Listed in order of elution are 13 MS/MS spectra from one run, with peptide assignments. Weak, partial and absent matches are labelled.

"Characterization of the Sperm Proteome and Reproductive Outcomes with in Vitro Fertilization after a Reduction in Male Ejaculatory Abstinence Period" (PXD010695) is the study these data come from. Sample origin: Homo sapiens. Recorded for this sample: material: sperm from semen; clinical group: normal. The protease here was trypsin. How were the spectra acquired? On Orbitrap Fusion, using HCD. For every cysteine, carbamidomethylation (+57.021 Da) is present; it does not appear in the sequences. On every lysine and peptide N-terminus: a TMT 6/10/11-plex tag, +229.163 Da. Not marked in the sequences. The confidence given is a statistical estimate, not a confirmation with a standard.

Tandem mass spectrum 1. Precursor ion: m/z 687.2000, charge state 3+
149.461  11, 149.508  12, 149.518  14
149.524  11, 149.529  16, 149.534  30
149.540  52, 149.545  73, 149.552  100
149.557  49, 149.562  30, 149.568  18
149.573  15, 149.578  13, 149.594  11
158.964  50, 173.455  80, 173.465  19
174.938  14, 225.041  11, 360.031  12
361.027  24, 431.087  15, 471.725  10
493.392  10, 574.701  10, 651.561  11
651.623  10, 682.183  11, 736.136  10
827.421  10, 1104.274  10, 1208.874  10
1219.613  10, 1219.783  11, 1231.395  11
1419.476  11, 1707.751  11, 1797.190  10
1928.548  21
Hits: no peptide assigned

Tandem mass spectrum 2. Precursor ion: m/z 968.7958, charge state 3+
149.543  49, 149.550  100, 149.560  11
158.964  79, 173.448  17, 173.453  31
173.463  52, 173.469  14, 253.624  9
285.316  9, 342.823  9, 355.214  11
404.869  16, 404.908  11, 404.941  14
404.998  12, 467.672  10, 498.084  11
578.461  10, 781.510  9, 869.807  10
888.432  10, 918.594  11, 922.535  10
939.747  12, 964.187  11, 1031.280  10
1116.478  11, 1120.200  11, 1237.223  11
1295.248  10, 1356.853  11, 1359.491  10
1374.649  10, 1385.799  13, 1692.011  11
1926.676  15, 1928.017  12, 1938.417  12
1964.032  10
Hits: unknown

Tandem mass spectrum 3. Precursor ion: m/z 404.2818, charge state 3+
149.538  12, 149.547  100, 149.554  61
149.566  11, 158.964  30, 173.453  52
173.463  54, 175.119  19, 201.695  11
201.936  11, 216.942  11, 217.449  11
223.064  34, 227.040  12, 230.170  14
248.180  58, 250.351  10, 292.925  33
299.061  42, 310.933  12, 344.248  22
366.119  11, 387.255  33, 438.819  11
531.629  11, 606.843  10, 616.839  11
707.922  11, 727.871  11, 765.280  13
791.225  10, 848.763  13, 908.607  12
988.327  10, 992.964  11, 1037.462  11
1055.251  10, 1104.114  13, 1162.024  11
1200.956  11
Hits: no reliable match

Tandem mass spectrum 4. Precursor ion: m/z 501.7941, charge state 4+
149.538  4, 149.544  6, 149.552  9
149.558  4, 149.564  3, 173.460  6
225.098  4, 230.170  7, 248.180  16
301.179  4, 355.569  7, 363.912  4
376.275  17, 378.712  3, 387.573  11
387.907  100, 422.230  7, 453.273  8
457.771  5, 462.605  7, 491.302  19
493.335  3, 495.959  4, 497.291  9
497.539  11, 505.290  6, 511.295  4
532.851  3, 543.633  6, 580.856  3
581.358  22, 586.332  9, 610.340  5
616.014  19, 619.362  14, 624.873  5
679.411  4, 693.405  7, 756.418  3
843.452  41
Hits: no peptide assigned

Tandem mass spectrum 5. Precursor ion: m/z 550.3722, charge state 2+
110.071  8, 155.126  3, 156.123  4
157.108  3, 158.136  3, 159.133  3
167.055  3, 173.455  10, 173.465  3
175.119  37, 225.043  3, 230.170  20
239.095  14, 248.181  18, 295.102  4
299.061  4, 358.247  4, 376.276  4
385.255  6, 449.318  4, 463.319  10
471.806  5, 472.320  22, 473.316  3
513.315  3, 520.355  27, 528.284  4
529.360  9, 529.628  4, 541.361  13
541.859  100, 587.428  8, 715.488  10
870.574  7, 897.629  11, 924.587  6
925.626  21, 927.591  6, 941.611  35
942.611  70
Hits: unidentified

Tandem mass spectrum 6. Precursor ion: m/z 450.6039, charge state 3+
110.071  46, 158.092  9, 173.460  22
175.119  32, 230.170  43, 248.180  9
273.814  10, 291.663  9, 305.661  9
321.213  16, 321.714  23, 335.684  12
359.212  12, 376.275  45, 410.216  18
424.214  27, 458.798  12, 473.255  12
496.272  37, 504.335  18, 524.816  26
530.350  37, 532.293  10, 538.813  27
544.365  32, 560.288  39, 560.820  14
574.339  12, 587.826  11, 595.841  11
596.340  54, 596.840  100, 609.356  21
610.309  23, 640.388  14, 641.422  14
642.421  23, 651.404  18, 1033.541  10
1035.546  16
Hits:
1. LKESCVR (0.55)
Identified fragments:
m/z 175.119: y1
m/z 458.798: b4^2
m/z 538.813: b5^2
m/z 158.092: y1-NH3
m/z 230.170: tag ion

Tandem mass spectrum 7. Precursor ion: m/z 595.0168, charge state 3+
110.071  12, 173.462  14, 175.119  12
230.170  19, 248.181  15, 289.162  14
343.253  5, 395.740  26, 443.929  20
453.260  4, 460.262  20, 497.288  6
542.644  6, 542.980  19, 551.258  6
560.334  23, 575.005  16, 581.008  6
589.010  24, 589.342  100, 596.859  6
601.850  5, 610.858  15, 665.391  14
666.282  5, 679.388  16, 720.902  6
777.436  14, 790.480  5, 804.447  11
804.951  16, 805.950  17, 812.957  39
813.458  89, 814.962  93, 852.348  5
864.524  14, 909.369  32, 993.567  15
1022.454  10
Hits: unknown

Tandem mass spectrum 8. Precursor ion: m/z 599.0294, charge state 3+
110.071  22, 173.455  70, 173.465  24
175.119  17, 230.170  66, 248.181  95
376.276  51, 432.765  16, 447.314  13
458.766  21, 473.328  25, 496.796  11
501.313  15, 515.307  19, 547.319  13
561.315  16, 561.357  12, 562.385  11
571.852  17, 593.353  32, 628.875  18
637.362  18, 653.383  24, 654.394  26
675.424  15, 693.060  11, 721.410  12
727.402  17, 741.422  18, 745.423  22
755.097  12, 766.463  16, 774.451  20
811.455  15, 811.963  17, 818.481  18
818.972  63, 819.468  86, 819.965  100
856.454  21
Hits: no confident match

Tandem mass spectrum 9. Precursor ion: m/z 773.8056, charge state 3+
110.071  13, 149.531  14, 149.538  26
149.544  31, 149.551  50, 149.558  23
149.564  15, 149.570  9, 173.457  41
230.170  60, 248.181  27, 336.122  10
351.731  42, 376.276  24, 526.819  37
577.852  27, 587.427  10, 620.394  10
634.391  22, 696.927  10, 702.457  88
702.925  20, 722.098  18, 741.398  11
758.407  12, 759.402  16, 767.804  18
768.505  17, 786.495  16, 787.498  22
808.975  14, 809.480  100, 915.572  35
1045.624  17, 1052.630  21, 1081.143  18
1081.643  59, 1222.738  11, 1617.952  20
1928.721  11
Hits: unidentified

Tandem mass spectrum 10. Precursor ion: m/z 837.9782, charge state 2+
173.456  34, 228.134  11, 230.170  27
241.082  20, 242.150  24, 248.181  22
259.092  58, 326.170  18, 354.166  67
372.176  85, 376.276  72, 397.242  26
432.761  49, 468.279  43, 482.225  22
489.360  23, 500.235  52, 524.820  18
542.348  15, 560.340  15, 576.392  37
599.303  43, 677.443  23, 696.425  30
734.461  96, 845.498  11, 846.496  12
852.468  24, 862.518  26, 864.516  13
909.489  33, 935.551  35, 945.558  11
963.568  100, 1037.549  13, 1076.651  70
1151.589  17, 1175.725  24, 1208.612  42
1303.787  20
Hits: unidentified

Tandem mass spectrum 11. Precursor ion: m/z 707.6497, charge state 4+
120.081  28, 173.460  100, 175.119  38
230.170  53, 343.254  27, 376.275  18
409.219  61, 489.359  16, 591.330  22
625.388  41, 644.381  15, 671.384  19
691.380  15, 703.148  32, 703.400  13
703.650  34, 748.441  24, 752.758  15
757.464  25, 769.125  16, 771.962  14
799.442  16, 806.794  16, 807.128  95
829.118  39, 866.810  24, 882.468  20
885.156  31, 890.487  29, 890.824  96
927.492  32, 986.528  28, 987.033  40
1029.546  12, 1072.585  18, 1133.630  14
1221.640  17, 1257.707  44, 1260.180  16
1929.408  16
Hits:
1. LTEALVAEKEKEFQDYAR (0.80)
Identified fragments:
m/z 175.119: y1
m/z 409.219: y3
m/z 591.330: y10^3
m/z 986.528: y12^2
m/z 829.118: y17^3
m/z 343.254: b1
m/z 644.381: b4
m/z 757.464: b5
m/z 771.962: b10^2
m/z 807.128: b15^3
m/z 885.156: b17^3
m/z 703.148: precursor-H2O^4
m/z 703.400: precursor-NH3^4
m/z 120.081: imm(F)
m/z 230.170: tag ion
m/z 703.650: precursor-NH3^4 M+1
m/z 987.033: y12^2 M+1

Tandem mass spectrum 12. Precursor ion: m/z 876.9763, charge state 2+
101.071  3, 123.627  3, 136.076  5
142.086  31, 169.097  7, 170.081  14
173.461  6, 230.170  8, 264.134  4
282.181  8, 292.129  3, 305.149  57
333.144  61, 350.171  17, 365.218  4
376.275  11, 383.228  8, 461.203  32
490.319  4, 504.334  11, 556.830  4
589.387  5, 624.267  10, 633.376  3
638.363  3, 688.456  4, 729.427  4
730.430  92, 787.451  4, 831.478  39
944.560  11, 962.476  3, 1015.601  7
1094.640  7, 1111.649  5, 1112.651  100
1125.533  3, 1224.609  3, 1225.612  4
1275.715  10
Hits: unidentified
Some peaks fit a peptide that may have been co-isolated: TQGGSQSSYVLQTEELVVNK (3+), giving y1 376.275, y2 490.319, y3 589.387, y4 688.456, b8 962.476, b9 1125.533, b10 1224.609

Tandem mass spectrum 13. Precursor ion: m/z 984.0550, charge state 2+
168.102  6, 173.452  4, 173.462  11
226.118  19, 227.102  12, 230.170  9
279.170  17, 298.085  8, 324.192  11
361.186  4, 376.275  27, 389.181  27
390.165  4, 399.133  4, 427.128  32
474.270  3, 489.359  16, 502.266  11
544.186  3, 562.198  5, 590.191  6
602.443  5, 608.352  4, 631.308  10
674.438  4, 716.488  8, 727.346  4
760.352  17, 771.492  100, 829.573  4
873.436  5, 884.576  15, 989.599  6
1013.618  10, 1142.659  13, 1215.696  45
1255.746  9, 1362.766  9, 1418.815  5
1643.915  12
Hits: not identified